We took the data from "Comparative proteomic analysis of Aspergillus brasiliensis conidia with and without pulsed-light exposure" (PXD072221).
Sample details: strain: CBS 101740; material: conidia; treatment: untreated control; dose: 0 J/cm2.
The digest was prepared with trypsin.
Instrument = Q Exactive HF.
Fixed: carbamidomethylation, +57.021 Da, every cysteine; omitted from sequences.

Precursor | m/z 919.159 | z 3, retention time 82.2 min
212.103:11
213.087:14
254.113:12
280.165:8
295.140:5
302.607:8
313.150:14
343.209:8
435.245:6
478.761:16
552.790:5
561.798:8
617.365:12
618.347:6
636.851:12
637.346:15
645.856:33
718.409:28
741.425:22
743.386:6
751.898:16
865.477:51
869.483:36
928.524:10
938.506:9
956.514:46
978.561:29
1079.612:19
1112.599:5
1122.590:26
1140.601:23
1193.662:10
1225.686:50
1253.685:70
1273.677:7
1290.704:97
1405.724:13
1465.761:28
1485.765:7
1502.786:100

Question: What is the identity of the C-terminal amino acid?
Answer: Arginine (R)

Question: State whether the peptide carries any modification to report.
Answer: No.

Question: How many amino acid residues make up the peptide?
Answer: Residues: 25.

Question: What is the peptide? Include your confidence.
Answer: SVRPTTVQSPSLPDPNTLFTSLLER - very high

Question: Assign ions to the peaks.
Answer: y5 (617.365), y6 (718.409), y7 (865.477), y8 (978.561), y9 (1079.612), y10 (1193.662), y11 (1290.704), y11^2+ (645.856), y12 (1405.724), y13 (1502.786), y13^2+ (751.898), b3 (343.209), b7 (741.425), b8 (869.483), b8^2+ (435.245), b9 (956.514), b9^2+ (478.761), b11 (1140.601), b12 (1253.685), b14 (1465.761), y11-NH3 (1273.677), y11-H2O^2+ (636.851), y11-NH3^2+ (637.346), y13-NH3 (1485.765), y13-NH3^2+ (743.386), b9-H2O (938.506), b11-H2O (1122.590), b11-H2O^2+ (561.798), b12-H2O^2+ (618.347), a9 (928.524), a11 (1112.599), a12 (1225.686), internal PN (212.103), internal PD (213.087), internal QSP-H2O (295.140), internal QSP (313.150)

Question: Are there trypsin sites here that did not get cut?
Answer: None.